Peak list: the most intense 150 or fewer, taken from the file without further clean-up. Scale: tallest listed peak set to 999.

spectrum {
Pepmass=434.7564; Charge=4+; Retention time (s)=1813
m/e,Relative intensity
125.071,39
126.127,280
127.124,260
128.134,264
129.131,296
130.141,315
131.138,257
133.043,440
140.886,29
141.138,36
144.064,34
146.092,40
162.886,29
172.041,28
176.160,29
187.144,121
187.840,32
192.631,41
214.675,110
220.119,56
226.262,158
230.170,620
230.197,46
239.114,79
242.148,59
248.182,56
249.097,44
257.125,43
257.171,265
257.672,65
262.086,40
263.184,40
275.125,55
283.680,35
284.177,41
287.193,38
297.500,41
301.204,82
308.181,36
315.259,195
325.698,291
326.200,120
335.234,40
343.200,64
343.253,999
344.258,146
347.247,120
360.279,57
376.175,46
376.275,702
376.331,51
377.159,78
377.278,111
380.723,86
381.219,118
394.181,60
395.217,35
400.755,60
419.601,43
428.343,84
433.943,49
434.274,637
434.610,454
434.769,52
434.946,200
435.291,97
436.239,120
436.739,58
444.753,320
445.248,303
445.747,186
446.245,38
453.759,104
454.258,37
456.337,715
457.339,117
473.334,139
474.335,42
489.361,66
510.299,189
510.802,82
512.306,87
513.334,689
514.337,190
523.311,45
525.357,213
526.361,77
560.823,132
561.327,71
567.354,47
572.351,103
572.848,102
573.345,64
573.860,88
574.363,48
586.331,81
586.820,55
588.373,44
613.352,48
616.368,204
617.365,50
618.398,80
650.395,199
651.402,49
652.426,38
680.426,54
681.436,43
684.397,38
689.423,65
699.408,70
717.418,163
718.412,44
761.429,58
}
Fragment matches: 376.28 -> y1 +K[TMT6plex]; 513.33 -> y2 +H; 257.17 -> y2^2; 650.40 -> y3 +H; 325.70 -> y3^2; 453.76 -> y5^2 +QQ; 510.30 -> y6^2 +I; 560.82 -> y7^2 +T; 343.25 -> b1 +[TMT6plex]-L; 456.34 -> b2 +I; 616.37 -> b3 +C[Carbamidomethyl]; 717.42 -> b4 +T; 761.43 -> y4-NH3; 381.22 -> y4-NH3^2; 445.25 -> y5-NH3^2; 699.41 -> b4-H2O; 315.26 -> a1; 428.34 -> a2; 588.37 -> a3; 689.42 -> a4; 242.15 -> internal IQ; 257.13 -> internal QQ; 262.09 -> internal C[Carbamidomethyl]T; 275.13 -> internal HH; 343.20 -> internal TIQ; 394.18 -> internal QQH; 133.04 -> immonium C(cam); 230.17 -> cleaved tag; 126.13 -> reporter ion; 127.12 -> reporter ion; 128.13 -> reporter ion; 129.13 -> reporter ion; 130.14 -> reporter ion; 131.14 -> reporter ion; 257.67 -> y2^2+i; 326.20 -> y3^2+i; 344.26 -> b1+i; 377.28 -> y1+i; 445.75 -> y5-NH3^2+i; 446.25 -> y5-NH3^2+2i; 454.26 -> y5^2+i; 457.34 -> b2+i; 510.80 -> y6^2+i; 514.34 -> y2+i; 561.33 -> y7^2+i; 651.40 -> y3+i
Peptide: [TMT6plex]-LIC[Carbamidomethyl]TIQQHHK[TMT6plex]
Confidence: almost certain
Alternative assignments: none
Modified residues: a TMT 6/10/11-plex tag on the N-terminus, carbamidomethylation on C3 and a TMT 6/10/11-plex tag on K10 | Precursor mass error: -0.2 ppm | Intensity explained: 64% | Bonds covered: 8 of 9 | Protein match: Gem-associated protein 5 (GEMIN5, Q8TEQ6) | Protein's organism: Homo sapiens | Observed mass: 1734.996 Da | Order not fixed by the main ion series: none

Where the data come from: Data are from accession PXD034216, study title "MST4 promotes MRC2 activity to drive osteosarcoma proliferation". Biological source: Homo sapiens. Recorded for this sample: strain: SaOS-2; material: osteosarcoma cells; tmt mix: MST4 overexpression and empty vector control, three replicates each. Digestion protease: trypsin. The spectra come from Orbitrap Fusion, and fragmentation was by HCD.